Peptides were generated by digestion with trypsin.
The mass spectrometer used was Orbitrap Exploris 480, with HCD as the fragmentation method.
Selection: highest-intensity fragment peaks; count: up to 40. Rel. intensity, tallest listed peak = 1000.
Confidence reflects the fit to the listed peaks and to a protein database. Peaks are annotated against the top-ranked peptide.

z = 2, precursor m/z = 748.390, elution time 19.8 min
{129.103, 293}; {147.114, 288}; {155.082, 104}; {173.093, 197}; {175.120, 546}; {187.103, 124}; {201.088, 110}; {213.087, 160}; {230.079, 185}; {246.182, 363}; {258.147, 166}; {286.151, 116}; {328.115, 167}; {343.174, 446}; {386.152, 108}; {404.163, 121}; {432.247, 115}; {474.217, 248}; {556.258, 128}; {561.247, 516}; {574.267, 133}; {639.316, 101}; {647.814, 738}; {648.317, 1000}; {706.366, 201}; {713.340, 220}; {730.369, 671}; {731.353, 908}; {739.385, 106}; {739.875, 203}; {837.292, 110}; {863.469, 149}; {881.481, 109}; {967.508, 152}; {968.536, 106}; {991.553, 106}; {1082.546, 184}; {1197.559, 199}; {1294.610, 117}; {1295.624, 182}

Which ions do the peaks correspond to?
147.11 [y(1)] | 246.18 [y(2)] | 432.25 [y(4)] | 863.47 [y(8)] | 991.55 [y(9)] | 230.08 [b(2)] | 129.10 [y(1)-18] | 739.39 [precursor-18^2+] | 739.88 [precursor-17^2+]

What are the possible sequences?
NDFQKNFAVGEVK - very likely

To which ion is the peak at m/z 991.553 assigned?
Identity of m/z 991.553: y(9) - the last 9 residues (KNFAVGEVK), charge 1+.

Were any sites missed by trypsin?
The enzyme failed to cut after K5, giving a count of 1.

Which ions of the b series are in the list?
b2.

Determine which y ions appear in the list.
y1, y2, y4, y8 and y9.